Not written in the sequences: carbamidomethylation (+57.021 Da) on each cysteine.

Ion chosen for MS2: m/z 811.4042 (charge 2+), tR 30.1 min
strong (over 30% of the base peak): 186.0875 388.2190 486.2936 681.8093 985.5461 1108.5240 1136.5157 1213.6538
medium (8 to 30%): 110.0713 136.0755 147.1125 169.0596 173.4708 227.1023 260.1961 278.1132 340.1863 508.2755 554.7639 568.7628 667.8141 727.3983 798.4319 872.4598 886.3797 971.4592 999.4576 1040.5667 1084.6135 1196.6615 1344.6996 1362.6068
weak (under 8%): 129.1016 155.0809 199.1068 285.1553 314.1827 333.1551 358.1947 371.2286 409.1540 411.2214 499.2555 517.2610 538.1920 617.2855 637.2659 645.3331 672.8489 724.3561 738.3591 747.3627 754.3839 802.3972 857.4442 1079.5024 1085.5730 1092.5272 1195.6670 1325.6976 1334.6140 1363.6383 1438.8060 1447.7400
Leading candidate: unknown

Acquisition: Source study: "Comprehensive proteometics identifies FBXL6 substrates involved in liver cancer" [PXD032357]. The material is from Mus musculus. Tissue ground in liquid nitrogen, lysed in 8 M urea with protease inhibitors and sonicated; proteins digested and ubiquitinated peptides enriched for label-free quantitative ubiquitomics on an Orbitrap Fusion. Experimental condition: material: liver tissue; health: hepatocellular carcinoma. The peptides result from digestion with trypsin. Fragment spectra were generated by HCD and measured on Orbitrap Fusion.